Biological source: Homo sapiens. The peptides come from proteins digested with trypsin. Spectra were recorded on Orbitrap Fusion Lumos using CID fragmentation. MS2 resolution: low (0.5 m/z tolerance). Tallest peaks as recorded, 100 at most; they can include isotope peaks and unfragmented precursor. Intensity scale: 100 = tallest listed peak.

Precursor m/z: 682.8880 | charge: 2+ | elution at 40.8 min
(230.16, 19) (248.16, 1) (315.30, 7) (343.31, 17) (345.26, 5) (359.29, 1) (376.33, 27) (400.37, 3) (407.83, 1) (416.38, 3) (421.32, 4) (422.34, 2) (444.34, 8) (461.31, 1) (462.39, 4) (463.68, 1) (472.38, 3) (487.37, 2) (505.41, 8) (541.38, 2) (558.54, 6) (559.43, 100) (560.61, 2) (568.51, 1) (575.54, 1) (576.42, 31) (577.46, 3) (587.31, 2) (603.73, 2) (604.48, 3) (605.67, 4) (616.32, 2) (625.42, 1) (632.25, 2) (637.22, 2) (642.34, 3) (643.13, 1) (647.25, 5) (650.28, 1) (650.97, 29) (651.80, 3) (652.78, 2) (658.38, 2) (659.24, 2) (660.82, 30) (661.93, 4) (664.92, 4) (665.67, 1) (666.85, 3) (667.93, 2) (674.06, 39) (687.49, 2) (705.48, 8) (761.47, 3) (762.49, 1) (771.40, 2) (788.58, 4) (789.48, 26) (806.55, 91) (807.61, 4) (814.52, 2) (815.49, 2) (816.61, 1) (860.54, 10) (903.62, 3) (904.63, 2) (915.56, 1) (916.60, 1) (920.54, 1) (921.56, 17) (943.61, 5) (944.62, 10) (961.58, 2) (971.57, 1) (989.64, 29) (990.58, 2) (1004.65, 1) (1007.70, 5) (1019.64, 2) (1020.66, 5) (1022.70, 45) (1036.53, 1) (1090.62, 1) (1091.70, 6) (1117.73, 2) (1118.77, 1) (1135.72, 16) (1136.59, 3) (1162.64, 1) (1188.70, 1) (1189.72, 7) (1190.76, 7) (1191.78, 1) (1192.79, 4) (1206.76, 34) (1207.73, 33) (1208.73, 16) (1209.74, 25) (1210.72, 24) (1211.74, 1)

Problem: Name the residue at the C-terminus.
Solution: Residue: lysine (K).

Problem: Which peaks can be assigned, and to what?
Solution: y1 = 376.33; y2 = 505.41; y3 = 576.42; y4 = 705.48; y5 = 806.55; y6 = 921.56; y7 = 1022.70; b1 = 343.31; b2 = 444.34; b3 = 559.43; b5 = 789.48; b6 = 860.54; b7 = 989.64; y2-H2O = 487.37; y5-H2O = 788.58; y6-H2O = 903.62; b3-H2O = 541.38; a1 = 315.30; a2 = 416.38; a5 = 761.47; a7 = 961.58; precursor-H2O^2 = 674.06; b3 isotope = 560.61; y3 isotope = 577.46; y5 isotope = 807.61; b7 isotope = 990.58

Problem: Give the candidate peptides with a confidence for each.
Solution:
  (tmt)-LTDTEAEK(tmt), 99%

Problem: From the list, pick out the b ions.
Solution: b1, b2, b3, b5, b6 and b7.

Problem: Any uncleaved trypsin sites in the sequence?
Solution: Zero missed sites.